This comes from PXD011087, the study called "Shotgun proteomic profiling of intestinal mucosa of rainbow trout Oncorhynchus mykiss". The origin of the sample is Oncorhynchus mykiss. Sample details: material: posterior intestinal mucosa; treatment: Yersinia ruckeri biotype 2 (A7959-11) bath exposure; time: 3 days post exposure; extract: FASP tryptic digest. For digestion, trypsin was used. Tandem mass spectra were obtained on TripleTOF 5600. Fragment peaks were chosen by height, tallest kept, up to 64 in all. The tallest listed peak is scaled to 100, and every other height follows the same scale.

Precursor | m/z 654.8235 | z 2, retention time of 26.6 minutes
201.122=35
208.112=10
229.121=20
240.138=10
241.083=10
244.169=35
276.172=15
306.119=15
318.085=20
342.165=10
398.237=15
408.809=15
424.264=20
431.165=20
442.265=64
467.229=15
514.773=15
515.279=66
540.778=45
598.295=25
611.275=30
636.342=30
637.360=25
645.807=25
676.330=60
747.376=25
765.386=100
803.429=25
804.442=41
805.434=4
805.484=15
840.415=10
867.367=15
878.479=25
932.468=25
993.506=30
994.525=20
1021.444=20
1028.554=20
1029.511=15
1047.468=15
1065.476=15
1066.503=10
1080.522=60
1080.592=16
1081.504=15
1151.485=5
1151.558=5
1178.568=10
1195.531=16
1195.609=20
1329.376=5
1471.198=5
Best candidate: LDSDLEGHPTPK, 50%; else IDSDLEGHPTPK, 50%
I/L variants: identical fragment masses.
Neutral mass: 1307.632 Da
Identified fragments, taking the likeliest candidate: 201.122 is a2; 229.121 is b2; 244.169 is y2; 442.265 is y4; 540.778 is y10++; 636.342 is y6; 747.376 is y7-H2O; 765.386 is y7; 867.367 is b8; 878.479 is y8; 993.506 is y9; 1047.468 is b10-H2O; 1065.476 is b10; 1080.522 is y10